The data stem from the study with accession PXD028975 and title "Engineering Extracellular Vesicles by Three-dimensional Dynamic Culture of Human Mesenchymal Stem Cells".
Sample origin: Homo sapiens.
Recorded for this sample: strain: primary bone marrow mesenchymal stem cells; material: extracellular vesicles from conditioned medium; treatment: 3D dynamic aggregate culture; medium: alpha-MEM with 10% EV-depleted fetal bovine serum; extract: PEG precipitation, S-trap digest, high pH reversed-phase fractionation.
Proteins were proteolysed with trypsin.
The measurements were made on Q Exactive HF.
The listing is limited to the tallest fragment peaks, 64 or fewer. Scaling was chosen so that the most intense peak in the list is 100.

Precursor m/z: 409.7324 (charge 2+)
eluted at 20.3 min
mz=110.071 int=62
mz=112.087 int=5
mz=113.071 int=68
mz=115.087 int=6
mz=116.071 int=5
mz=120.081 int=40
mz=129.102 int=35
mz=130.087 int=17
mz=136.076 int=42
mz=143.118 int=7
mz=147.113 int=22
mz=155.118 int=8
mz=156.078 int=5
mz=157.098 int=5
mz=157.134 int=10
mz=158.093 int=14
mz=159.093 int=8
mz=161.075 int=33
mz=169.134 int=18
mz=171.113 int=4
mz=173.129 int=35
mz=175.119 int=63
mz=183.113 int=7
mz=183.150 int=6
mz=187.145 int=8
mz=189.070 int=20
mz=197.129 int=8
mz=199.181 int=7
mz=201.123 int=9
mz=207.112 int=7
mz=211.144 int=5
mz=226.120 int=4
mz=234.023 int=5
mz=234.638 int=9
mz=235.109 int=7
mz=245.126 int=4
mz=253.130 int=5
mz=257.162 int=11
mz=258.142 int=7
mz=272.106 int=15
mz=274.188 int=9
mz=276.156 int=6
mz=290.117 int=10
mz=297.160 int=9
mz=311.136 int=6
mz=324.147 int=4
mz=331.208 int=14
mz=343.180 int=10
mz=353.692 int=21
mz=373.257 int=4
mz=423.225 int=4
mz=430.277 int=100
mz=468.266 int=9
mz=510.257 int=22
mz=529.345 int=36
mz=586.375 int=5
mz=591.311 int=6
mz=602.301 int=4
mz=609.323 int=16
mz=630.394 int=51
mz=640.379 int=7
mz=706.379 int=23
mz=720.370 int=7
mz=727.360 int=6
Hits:
1) GMTVGVVR	0.99
Mods: none
Chemical formula: C34H63N11O10S
Calculated mass: 817.4480 Da
Intensity explained: 35%
Bond coverage: 6 of 7
From protein: Fibulin-1 (FBLN1, P23142)
Residues: 654-661
Observed mass: 817.450 Da
Cleavage: one end was not made by the enzyme
Order not fixed by the main ion series: G1-M2
Fragment assignments: 430.277 [y4] | 175.119 [y1] | 630.394 [y6] | 529.345 [y5] | 161.075 [a2] | 189.070 [b2] | 272.106 [b3-H2O] | 158.093 [y1-NH3] | 257.162 [y2-NH3] | 290.117 [b3] | 274.188 [y2] | 112.087 [imm R-NH3] | 373.257 [y3]